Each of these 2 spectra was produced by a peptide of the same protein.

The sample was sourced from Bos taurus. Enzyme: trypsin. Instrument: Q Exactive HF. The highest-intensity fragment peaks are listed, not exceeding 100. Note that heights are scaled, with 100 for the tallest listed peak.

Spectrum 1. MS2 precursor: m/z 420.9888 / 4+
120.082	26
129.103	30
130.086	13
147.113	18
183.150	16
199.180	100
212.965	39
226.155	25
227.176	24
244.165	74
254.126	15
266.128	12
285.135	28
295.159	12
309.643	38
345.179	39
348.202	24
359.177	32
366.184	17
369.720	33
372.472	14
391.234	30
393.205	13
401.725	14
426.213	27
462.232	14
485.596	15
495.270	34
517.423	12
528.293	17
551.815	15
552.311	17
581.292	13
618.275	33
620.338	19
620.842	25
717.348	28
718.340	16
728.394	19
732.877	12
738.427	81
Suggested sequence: LLSQHHQVPIHFPK
Estimated confidence: 0.99
Peak assignments: 120.08 (imm F); 129.10 (y1-H2O); 130.09 (y1-NH3); 147.11 (y1); 199.18 (a2); 226.16 (y2-H2O); 227.18 (b2); 244.17 (y2); 285.14 (internal HF); 348.20 (internal PIH); 369.72 (y6++); 391.23 (y3); 485.60 (y12+++); 495.27 (internal PIHF); 528.29 (y4); 551.82 (y9++); 620.34 (y10++); 620.84 (y10++ isotope); 738.43 (y6)

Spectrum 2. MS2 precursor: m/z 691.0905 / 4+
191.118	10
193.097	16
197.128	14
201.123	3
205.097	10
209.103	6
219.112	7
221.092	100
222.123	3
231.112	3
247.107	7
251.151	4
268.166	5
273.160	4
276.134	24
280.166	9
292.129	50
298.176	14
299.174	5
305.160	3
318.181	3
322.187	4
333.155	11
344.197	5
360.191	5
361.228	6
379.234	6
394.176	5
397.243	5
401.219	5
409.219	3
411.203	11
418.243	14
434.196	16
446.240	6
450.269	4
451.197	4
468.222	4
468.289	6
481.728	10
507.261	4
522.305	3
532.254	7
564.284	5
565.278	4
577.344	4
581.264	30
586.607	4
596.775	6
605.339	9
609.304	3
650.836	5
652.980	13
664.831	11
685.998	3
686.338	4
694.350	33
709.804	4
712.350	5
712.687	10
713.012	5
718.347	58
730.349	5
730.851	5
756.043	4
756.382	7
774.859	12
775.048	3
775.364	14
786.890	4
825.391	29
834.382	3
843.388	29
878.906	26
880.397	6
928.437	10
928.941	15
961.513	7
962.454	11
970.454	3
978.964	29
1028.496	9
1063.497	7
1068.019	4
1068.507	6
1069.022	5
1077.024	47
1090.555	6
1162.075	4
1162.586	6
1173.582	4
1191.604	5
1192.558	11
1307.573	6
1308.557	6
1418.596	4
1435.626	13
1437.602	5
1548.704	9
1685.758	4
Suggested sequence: YGAFGLPVTVAHLQDETHMLFGSDR
Estimated confidence: 0.99
Peak assignments: 191.12 (internal AF-CO); 193.10 (a2); 197.13 (internal PV); 201.12 (internal VT); 205.10 (internal FG); 209.10 (internal AH); 219.11 (internal AF); 221.09 (b2); 251.15 (internal HL); 268.17 (internal GLP); 276.13 (internal GAF); 280.17 (internal PVT-H2O); 292.13 (b3); 298.18 (internal PVT); 318.18 (internal FGL); 322.19 (internal AHL); 333.16 (internal GAFG); 397.24 (internal PVTV); 409.22 (internal TVAH); 434.20 (y4); 481.73 (y8++); 532.25 (y9++); 581.26 (y5); 596.78 (y10++); 605.34 (internal PVTVAH); 609.30 (b6); 652.98 (y17+++); 686.00 (y18+++); 686.34 (y18+++ isotope); 694.35 (y6); 709.80 (y12-NH3++); 718.35 (y19+++); 756.04 (y20+++); 756.38 (y20+++ isotope); 774.86 (y13++); 775.05 (y21+++); 775.36 (y13++ isotope); 825.39 (y7); 834.38 (y14-H2O++); 843.39 (y14++); 878.91 (y15++); 928.44 (y16++); 928.94 (y16++ isotope); 962.45 (y8); 970.45 (y17-NH3++); 978.96 (y17++); 1028.50 (y18++); 1063.50 (y9); 1068.02 (y19-H2O++); 1068.51 (y19-NH3++); 1077.02 (y19++); 1162.08 (y21++); 1162.59 (y21++ isotope); 1192.56 (y10); 1307.57 (y11); 1418.60 (y12-NH3); 1435.63 (y12); 1548.70 (y13); 1685.76 (y14)

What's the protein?
Glutathione S-transferase kappa (GSTK1, A0AAA9TW47).

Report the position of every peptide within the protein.
LLSQHHQVPIHFPK (72-85), YGAFGLPVTVAHLQDETHMLFGSDR (178-202).

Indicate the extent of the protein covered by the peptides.
The coverage comes to 39 of 226 residues, or 17%.